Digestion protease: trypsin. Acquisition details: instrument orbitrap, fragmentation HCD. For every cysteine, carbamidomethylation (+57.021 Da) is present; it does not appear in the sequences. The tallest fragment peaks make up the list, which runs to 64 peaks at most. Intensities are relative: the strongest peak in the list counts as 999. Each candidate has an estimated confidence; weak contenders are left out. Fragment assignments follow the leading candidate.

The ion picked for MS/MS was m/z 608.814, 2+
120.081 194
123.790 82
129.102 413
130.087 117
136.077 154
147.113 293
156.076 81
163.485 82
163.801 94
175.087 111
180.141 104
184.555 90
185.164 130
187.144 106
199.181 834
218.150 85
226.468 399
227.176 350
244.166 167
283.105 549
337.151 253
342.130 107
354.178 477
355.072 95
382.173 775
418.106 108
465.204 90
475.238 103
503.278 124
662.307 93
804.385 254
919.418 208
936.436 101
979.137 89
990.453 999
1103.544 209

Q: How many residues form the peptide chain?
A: Its length is 10 residues.

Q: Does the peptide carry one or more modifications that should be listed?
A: The answer is no.

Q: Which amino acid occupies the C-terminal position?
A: K = lysine.

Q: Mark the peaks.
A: 147.113 y1 +K, 503.278 y4 +NEL, 804.385 y6 +WD, 919.418 y7 +D, 990.453 y8 +A, 1103.544 y9 +L, 227.176 b2 +IL, 129.102 y1-H2O, 130.087 y1-NH3, 199.181 a2

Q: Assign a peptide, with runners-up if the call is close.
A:
  ILADWDNELK (confidence 99%)

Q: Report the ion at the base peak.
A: The peak at m/z 990.453 is the ion y8, which here means the last 8 residues (ADWDNELK), charge 1+.

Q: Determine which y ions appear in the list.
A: y1, y4, y6, y7, y8 and y9.

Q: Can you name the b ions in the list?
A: b2.